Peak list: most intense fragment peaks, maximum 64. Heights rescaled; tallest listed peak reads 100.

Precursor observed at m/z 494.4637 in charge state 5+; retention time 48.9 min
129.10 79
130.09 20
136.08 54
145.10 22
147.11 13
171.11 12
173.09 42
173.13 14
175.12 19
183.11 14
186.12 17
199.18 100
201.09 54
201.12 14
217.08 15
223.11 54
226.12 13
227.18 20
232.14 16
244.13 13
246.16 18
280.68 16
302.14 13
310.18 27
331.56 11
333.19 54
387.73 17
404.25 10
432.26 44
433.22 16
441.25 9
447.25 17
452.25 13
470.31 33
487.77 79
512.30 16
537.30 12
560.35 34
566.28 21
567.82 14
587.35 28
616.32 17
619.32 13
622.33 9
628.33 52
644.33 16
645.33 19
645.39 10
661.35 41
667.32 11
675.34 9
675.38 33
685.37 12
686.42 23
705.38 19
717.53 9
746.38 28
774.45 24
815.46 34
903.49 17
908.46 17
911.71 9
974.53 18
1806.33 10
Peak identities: y1 = 175.12, a2 = 199.18, b2 = 227.18, y2 = 232.14, y5++ = 280.68, y3 = 333.19, y7++ = 387.73, y4 = 432.26, b9++ = 447.25, y8++ = 452.25, y9++ = 487.77, y10++ = 537.30, y5 = 560.35, b11++ = 567.82, y6 = 675.38, y7 = 774.45, y8 = 903.49, y9 = 974.53
Match: IIGAKDHASIQM[Oxidation]NVAEVDKVTGR (confidence 0.99)
Molecular formula: C104H178N32O35S
Monoisotopic mass: 2467.2853 Da
Mass error: -1.3 ppm
Explained intensity: 35%
Protein: Small ribosomal subunit protein eS21 (RPS21, P63220)
Protein's organism: Homo sapiens
Neutral mass: 2467.282 Da

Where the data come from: The sample is from Homo sapiens. Sample details: clinical group: histologically normal; time: fetal; material: liver; extract: basic reversed-phase peptide fractionation; method: basic reversed-phase fractionation, LTQ Orbitrap Elite; fraction: 21. Proteolysis: trypsin. Ion dissociation was performed by HCD.